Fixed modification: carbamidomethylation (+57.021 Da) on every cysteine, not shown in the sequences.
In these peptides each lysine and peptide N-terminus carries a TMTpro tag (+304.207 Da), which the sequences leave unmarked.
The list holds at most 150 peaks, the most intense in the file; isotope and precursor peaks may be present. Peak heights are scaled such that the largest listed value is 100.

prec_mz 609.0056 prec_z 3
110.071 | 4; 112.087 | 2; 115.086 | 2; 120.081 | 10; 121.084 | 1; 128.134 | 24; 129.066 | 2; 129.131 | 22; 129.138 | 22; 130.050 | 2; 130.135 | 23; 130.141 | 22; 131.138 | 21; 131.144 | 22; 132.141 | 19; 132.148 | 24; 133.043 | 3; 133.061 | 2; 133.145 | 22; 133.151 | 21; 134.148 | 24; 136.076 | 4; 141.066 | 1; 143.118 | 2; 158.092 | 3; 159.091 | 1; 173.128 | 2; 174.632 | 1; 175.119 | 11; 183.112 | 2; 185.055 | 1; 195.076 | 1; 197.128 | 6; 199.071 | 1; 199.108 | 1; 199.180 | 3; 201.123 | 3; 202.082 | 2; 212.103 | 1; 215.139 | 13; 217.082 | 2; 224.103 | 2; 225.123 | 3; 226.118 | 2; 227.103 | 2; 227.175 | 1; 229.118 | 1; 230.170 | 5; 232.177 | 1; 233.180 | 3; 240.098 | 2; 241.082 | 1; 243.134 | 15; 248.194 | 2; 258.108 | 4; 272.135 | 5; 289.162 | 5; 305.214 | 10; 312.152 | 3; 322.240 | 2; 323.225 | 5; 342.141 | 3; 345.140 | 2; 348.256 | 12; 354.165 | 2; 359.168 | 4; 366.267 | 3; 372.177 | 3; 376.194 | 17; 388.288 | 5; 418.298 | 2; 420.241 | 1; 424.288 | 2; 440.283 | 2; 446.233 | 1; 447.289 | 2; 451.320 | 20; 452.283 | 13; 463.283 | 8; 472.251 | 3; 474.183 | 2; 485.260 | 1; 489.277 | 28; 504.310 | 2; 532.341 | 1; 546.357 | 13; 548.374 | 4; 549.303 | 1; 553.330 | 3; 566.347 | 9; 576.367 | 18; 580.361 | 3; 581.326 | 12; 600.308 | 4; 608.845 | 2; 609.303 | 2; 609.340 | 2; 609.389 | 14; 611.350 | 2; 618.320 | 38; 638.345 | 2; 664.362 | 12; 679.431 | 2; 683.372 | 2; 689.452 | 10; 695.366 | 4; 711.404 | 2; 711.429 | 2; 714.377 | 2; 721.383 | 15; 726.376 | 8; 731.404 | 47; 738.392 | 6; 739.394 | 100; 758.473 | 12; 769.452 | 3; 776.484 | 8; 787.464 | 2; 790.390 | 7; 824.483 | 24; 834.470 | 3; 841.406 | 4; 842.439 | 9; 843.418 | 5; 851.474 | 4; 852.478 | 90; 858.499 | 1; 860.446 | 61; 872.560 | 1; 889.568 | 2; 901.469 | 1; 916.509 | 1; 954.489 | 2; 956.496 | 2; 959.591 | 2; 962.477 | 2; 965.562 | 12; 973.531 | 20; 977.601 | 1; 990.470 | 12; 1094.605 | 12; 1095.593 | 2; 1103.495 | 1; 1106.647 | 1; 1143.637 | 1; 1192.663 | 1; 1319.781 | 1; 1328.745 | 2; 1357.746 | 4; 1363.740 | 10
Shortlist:
* FETGLIELELSNR (high)
Calculated monoisotopic mass: 1823.9954 Da
Precursor mass error: -0.2 ppm
Bond coverage: 12 of 12
Residues whose order the peaks leave open: none
Labelled peaks:
y1 175.12
y2 289.16
y3 376.19
y4 489.28
y5 618.32
y6 731.40
y7 860.45
y8 973.53
y10 1143.64
b1 452.28
b2 581.33
b4 739.39
b5 852.48
b6 965.56
b7 1094.61
y1-NH3 158.09
y2-NH3 272.14
y3-NH3 359.17
y4-NH3 472.25
y5-H2O 600.31
y6-NH3 714.38
y7-H2O 842.44
y7-NH3 843.42
y8-NH3 956.50
b3-H2O 664.36
b4-H2O 721.38
b5-H2O 834.47
a1 424.29
a2 553.33
a4 711.40
a5 824.48
internal-LS-CO 173.13
internal-LS-H2O 183.11
internal-LI-CO 199.18
internal-LS 201.12
internal-SN 202.08
internal-IE-CO 215.14
internal-IE-H2O 225.12
internal-LI 227.18
internal-IE 243.13
internal-ELE-H2O 354.17
internal-ELE 372.18
internal-IELE 485.26
R-NH3 immonium 112.09
F immonium 120.08
intact tag 305.21
reporter ion 128.13
reporter ion 129.13
reporter ion 129.14
reporter ion 130.14
reporter ion 130.14
reporter ion 131.14
reporter ion 131.14
reporter ion 132.14
reporter ion 132.15
reporter ion 133.15
reporter ion 133.15
reporter ion 134.15
F immonium M+1 121.08
Apparently also in the isolation window: GTLLSLSEQELLDCDK, 4+, precursor 608.08. Ions: y1 451.32, b2 463.28, y2 566.35, b3 576.37, b4 689.45, y3 726.38, b5 776.48, y4 841.41, b6 889.57, y5 954.49

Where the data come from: Source organism: Rattus norvegicus. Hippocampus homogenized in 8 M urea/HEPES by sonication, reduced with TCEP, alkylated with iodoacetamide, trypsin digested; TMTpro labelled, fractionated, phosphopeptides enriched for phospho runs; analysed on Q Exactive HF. The sample: material: hippocampus; time: aged (70 weeks old at start); tmt mix: ethanol gavage and water gavage rats; fraction: 24. The protease used was trypsin. Mass spectrometer used: Q Exactive HF.